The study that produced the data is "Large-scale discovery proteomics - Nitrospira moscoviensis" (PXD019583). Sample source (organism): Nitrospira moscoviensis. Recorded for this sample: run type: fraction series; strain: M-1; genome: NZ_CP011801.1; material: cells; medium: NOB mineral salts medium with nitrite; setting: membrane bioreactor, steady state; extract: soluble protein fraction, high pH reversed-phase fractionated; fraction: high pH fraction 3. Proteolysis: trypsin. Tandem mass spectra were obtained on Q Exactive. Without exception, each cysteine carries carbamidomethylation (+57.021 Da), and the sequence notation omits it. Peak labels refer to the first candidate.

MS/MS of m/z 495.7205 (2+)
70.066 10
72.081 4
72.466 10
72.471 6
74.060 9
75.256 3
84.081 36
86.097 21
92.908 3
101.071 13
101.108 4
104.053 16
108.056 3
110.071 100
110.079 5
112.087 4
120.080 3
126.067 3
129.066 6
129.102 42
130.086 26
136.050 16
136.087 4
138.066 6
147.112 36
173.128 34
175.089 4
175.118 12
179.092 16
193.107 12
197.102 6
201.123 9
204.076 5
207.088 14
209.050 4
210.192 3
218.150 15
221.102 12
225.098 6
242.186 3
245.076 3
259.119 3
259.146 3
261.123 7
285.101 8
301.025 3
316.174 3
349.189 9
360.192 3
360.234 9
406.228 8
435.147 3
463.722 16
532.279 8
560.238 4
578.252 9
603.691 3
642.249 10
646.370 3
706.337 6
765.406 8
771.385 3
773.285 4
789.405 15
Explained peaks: 84.08 immonium K-17, 86.10 immonium L/I, 101.11 immonium K, 104.05 immonium M, 110.07 immonium H, 129.10 y1-18, 130.09 y1-17, 147.11 y1, 201.12 y2-17, 218.15 y2, 221.10 b2-64, 285.10 b2, 349.19 y3, 463.72 p-64^2, 578.25 b5-64, 642.25 b5, 706.34 y6, 773.29 b6
Putative IDs:
  HM[Oxidation]LEDMAK, secure, 98%
Modified residues: oxidation on M2
Elemental formula: C40H67N11O14S2
Theoretical neutral mass: 989.4310 Da
Explained intensity: 54%
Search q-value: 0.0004
Measured neutral mass: 989.426 Da